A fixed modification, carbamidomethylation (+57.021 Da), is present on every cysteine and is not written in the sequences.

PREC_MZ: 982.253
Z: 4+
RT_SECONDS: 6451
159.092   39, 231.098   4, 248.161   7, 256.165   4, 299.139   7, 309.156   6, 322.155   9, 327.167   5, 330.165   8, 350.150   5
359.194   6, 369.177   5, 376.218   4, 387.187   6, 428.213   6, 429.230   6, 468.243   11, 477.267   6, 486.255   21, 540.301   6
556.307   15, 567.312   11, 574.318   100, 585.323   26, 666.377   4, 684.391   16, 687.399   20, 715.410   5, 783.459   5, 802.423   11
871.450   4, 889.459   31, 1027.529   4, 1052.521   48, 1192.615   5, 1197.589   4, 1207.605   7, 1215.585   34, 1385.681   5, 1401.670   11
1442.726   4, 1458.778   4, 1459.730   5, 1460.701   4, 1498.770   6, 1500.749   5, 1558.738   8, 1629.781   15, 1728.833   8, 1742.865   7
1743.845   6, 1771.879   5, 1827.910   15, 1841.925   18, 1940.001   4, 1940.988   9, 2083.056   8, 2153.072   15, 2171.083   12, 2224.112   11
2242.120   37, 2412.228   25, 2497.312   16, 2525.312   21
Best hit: VGVTEVVVEDFKRPEAAAEGSALGLWYYSDIPTQTK (prob. 99%)
Mods: none | Share of listed intensity explained: 80% | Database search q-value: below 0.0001
What each peak is: 159.092: imm W, 231.098: int. TE, 248.161: y2, 256.165: b3, 309.156: int. PTQ-H2O, 322.155: int. WY-CO, 327.167: int. PTQ, 330.165: int. VTE, 350.150: int. WY, 359.194: y3-NH3, 369.177: int. PEAA, 376.218: y3, 387.187: int. GVTE, 428.213: int. PTQT, 429.230: int. VTEV, 468.243: b5-H2O, 477.267: y4, 486.255: b5, 556.307: y5-H2O, 567.312: b6-H2O, 574.318: y5, 585.323: b6, 666.377: b7-H2O, 684.391: b7, 687.399: y6, 783.459: b8, 802.423: y7, 871.450: y8-H2O, 889.459: y8, 1027.529: b10, 1052.521: y9, 1197.589: y10-H2O, 1215.585: y10, 1401.670: y11, 1458.778: b13, 2153.072: b21-H2O, 2171.083: b21, 2224.112: b22-H2O, 2242.120: b22, 2412.228: b24, 2497.312: a25, 2525.312: b25

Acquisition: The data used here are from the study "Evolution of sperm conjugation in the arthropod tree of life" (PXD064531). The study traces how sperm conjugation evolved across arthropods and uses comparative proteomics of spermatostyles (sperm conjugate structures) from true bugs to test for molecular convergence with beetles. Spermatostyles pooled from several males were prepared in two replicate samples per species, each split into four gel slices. Sample conditions: organism: Cuerna striata; material: spermatostyles (pooled from several males); extract: SDS-PAGE gel slice, in-gel tryptic digest; fraction: gel slice 2. Protease used: trypsin. Measured on Orbitrap Fusion Lumos.